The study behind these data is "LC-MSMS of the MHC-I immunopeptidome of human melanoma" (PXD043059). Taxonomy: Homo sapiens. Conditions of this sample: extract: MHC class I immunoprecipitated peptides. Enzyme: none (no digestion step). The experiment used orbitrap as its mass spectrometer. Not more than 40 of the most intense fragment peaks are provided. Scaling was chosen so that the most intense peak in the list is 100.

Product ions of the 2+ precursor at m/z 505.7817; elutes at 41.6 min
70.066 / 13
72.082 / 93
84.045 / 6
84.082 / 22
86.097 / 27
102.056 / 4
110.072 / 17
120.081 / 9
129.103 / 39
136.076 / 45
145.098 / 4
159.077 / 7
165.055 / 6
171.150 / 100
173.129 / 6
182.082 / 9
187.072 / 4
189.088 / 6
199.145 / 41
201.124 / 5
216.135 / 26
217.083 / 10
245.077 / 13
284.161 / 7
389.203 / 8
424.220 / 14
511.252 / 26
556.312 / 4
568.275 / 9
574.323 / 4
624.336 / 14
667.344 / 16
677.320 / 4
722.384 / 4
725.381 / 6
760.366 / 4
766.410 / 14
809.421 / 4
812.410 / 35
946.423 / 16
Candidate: VVSTISKGGY
Est. probability: 99%
Other contenders: none found
Formula: C45H75N11O15 | Monoisotopic mass: 1009.5444 Da | Intensity explained: 69% | From protein: Cystine/glutamate transporter (SLC7A11, Q9UPY5) | Protein positions: 6-15 | Precursor neutral mass: 1009.549 Da
Fragment ions:
m/z 72.082: Imm-V
m/z 84.082: Imm-K-NH3
m/z 86.097: Imm-L/I
m/z 136.076: Imm-Y
m/z 171.150: a2
m/z 173.129: IS-CO internal
m/z 182.082: y1
m/z 189.088: ST internal
m/z 199.145: b2
m/z 201.124: IS internal
m/z 216.135: SK internal
m/z 389.203: STIS internal
m/z 424.220: y4
m/z 511.252: y5
m/z 624.336: y6
m/z 725.381: y7
m/z 812.410: y8